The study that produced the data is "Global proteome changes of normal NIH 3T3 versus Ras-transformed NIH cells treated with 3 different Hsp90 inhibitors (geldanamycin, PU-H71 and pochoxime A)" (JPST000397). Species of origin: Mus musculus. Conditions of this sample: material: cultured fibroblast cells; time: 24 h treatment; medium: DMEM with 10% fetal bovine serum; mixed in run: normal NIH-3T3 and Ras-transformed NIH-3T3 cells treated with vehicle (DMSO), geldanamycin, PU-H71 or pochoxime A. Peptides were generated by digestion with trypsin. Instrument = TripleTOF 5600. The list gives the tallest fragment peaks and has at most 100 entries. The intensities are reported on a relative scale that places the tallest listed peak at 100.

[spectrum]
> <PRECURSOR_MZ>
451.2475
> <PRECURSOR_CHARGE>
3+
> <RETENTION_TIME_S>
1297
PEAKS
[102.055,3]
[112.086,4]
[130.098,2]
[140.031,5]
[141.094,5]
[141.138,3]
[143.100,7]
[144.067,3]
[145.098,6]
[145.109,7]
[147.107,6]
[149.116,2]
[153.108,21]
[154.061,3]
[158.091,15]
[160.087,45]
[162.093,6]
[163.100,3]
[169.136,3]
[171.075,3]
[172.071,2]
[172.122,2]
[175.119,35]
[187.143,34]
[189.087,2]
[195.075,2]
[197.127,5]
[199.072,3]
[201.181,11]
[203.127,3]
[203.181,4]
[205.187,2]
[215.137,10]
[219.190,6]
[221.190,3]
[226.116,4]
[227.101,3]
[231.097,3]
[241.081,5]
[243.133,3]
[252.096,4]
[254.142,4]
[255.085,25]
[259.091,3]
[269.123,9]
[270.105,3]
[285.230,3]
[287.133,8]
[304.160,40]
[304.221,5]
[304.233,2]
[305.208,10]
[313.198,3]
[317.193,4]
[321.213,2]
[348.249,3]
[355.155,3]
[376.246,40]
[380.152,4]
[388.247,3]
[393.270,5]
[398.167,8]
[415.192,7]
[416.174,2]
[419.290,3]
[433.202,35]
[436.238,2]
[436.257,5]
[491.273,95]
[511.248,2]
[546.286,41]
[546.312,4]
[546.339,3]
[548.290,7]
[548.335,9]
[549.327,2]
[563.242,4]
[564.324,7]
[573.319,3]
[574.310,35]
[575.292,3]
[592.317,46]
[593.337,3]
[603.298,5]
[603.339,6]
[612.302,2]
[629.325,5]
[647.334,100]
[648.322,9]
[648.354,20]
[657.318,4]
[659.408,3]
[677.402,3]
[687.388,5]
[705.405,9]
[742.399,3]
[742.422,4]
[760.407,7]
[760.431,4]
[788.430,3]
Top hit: (+304.21)-ADTLTLEER (very strong, 99%)
Mods: an iTRAQ 8-plex tag on the N-terminus; Chemical formula: C50[13C]7H98N15[15N]O21; Calculated monoisotopic mass: 1350.7298 Da; Bonds covered: 8 of 8; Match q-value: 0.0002; Protein match: Septin-9 (Septin9, Q80UG5); Residues the ladder does not order: none
Fragment matches: y5 (647.334); b2 (491.273); b3 (592.317); y4 (546.286); y2 (304.160); b1 (376.246); b3-H2O (574.310); y1 (175.119); y3 (433.202); int. TL-CO (187.143); y1-NH3 (158.091); int. TL (215.137); b4 (705.405); y2-NH3 (287.133); y3-H2O (415.192); a3 (564.324); int. TL-H2O (197.127); y5-H2O (629.325); int. EE-H2O (241.081); b4-H2O (687.388); Imm-R-NH3 (112.086); y6^3 (254.142); y6-H2O (742.399); int. LE (243.133); a1 (348.249); int. EE-CO (231.097); int. EE (259.091); Imm-E (102.055); b5-H2O (788.430); y3-NH3 (416.174)